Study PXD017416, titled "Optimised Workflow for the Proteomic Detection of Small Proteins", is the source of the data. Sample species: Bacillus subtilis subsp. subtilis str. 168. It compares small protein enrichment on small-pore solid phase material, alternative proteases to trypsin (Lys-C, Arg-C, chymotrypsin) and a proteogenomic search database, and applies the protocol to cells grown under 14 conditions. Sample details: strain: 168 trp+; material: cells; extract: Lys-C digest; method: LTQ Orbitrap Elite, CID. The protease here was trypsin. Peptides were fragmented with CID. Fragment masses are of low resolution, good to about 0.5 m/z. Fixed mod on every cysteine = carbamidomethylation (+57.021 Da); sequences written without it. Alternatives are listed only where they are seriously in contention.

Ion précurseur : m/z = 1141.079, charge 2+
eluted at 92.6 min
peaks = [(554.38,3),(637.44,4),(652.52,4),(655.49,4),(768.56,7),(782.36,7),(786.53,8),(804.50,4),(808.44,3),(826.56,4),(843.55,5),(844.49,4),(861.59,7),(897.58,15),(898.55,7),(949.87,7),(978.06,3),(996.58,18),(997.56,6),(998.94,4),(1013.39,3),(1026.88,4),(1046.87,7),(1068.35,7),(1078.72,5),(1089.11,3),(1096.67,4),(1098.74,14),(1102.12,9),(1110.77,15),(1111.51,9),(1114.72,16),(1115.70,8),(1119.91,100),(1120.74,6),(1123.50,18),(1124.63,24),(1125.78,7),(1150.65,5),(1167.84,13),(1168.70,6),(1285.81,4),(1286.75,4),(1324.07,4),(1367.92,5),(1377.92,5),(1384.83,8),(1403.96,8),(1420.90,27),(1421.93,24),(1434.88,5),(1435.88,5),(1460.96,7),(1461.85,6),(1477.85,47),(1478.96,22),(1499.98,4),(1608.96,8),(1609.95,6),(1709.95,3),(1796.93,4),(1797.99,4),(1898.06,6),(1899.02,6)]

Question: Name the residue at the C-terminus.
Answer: K, that is, lysine.

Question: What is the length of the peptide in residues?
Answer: Length: 22 residues.

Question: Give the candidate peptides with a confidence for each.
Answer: NVAVTSTMGPGVK[Carbamyl]VDSSTFNVK
Assignment confidence: 0.90
Other contenders: none

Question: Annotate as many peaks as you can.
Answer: y8 897.58, y9 996.58, y10 1167.84, y13 1420.90, y14 1477.85, y15 1608.96, y16 1709.95, y17 1796.93, y18 1898.06, b8 804.50, b9 861.59, b12 1114.72, b13 1285.81, b14 1384.83, b15 1499.98, y10-NH3 1150.65, y14-NH3 1460.96, b6-H2O 554.38, b7-H2O 655.49, b8-H2O 786.53, b9-H2O 843.55, b12-H2O 1096.67, b14-NH3 1367.92, y8 isotope 898.55, b12 isotope 1115.70, y10 isotope 1168.70, b13 isotope 1286.75, y13 isotope 1421.93, y14-NH3 isotope 1461.85, y14 isotope 1478.96, y15 isotope 1609.95, y17 isotope 1797.99, y18 isotope 1899.02

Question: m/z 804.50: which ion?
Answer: At m/z 804.50: b8, corresponding to the first 8 residues (NVAVTSTM), charge 1+.

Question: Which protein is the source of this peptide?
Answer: Large ribosomal subunit protein uL1 (rplA, Q06797), residues 211 to 232.

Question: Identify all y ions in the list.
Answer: y8, y9, y10, y13, y14, y15, y16, y17 and y18.

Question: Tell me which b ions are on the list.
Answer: b8, b9, b12, b13, b14 and b15.